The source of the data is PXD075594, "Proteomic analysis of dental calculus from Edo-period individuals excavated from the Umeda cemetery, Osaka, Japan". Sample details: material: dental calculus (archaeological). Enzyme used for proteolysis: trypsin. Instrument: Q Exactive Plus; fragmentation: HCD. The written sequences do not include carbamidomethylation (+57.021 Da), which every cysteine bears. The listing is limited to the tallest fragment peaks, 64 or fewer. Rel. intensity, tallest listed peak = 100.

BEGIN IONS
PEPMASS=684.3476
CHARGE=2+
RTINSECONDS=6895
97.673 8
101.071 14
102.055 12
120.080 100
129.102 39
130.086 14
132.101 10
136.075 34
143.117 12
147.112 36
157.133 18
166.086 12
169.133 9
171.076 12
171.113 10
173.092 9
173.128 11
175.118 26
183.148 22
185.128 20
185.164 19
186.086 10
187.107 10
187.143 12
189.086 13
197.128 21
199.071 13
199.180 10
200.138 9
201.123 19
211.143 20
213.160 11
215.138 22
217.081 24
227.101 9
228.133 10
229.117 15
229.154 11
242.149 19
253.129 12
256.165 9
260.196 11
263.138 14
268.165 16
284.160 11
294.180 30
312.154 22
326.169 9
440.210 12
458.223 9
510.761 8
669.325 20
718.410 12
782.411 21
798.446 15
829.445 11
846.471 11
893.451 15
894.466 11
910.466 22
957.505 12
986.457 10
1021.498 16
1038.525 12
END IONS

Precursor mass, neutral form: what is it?
Evaluating 2 × (m/z − 1.00728) gives 1366.681 Da.

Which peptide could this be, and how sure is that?
DTLQQLM(ox)EVFK
Probability correct: 99%

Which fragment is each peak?
| m/z | ion |
|---|---|
| 101.071 | immonium Q |
| 102.055 | immonium E |
| 120.080 | immonium F |
| 129.102 | y1-H2O |
| 130.086 | y1-NH3 |
| 147.112 | y1 |
| 189.086 | a2 |
| 199.071 | b2-H2O |
| 217.081 | b2 |
| 294.180 | y2 |
| 312.154 | b3-H2O |
| 440.210 | b4-H2O |
| 458.223 | b4 |
| 510.761 | y8-H2O²⁺ |
| 669.325 | y5 |
| 718.410 | y6-CH4SO |
| 782.411 | y6 |
| 846.471 | y7-CH4SO |
| 910.466 | y7 |
| 1021.498 | y8-NH3 |
| 1038.525 | y8 |

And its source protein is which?
Antithrombin-III (SERPINC1, P01008), residues 129 to 139.

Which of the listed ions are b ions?
b2 and b4.

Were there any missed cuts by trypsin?
Zero.